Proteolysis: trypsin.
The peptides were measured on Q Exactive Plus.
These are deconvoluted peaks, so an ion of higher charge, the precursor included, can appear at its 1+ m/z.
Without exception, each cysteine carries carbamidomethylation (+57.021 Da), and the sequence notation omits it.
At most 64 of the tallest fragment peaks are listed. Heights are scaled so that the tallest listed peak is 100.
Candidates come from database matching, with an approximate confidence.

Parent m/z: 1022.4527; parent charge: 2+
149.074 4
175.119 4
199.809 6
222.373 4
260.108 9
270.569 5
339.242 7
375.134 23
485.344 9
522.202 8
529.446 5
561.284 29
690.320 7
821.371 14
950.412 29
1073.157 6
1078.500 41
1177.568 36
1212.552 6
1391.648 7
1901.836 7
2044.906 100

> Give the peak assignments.
y_1 +R (175.119), y_5 (561.284), y_6 +E (690.320), y_7 +M (821.371), y_8 +E (950.412), y_9 +K (1078.500), y_10 +V (1177.568), y_12 +DV (1391.648), b_2 +MQ (260.108), b_3 +D (375.134), b_4 +F (522.202)

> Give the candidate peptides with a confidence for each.
  MQDFMDVVKEMEPSAMR, probability 99%

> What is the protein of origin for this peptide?
Cell division cycle protein 48 (cdc48-3, A0A060HPG6), residues 433 to 449.

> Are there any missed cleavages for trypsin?
Yes: after K9 (1 in all).